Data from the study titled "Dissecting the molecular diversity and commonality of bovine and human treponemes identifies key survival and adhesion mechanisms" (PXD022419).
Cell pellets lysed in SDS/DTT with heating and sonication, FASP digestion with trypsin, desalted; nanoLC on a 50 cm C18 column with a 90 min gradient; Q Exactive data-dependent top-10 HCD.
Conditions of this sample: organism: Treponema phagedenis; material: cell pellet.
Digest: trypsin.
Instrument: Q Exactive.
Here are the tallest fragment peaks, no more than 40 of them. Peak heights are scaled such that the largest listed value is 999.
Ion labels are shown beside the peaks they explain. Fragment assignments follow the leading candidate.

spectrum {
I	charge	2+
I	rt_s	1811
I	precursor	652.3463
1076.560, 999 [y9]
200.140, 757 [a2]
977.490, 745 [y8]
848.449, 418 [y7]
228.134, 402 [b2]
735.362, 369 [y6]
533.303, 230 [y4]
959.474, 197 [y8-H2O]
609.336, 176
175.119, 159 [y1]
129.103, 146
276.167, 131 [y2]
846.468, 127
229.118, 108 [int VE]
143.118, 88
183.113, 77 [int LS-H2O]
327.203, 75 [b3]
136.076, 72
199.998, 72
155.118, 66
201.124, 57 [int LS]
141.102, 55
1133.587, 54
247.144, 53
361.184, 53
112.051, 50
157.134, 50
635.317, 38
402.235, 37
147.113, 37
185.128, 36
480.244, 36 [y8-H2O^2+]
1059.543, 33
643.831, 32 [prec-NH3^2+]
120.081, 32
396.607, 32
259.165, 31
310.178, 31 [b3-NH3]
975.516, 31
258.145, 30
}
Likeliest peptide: NIVELSDKETR - very high
Formula: C54H94N16O21
Mass error: +0.1 ppm
Explained intensity: 77%
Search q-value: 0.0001
Precursor neutral mass: 1302.678 Da
Probable co-eluting peptide: GISAETEAELKR [z=2] - b3 258.145, y7 846.468, y8 975.516, y10 1133.587